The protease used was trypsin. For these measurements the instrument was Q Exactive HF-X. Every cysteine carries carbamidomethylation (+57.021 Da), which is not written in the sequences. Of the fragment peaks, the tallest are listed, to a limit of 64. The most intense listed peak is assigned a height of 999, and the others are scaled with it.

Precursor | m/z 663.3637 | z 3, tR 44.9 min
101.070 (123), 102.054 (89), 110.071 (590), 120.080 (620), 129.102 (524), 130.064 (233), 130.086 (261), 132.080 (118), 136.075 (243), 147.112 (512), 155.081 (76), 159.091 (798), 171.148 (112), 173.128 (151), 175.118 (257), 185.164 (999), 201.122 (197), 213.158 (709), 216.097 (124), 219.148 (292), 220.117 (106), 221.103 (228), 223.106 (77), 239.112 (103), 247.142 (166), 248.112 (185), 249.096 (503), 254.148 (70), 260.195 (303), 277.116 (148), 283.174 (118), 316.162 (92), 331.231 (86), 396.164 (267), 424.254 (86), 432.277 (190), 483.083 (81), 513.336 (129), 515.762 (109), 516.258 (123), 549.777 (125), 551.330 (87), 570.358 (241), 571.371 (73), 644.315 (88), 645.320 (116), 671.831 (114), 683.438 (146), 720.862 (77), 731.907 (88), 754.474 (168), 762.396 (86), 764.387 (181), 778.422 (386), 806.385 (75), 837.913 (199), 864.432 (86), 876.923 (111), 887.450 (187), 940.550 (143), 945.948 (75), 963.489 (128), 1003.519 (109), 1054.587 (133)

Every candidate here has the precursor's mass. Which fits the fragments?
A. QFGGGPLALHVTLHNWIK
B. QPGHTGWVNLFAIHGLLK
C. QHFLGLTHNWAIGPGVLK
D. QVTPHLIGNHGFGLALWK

C, peptide QHFLGLTHNWAIGPGVLK.

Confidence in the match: highly likely
Fragment ions: 101.07 (a1) | 110.07 (H immonium) | 120.08 (F immonium) | 129.10 (y1-H2O) | 130.09 (y1-NH3) | 147.11 (y1) | 155.08 (int(GP)) | 159.09 (W immonium) | 185.16 (int(VL-CO)) | 213.16 (int(VL)) | 221.10 (int(TH-H2O)) | 239.11 (int(TH)) | 248.11 (b2-H2O) | 249.10 (b2-NH3) | 254.15 (int(PGV)) | 260.20 (y2) | 396.16 (b3-NH3) | 513.34 (y5) | 515.76 (b9-H2O++) | 516.26 (b9-NH3++) | 570.36 (y6) | 644.32 (b11-H2O++) | 683.44 (y7) | 731.91 (y14++) | 754.47 (y8) | 940.55 (y9) | 1054.59 (y10)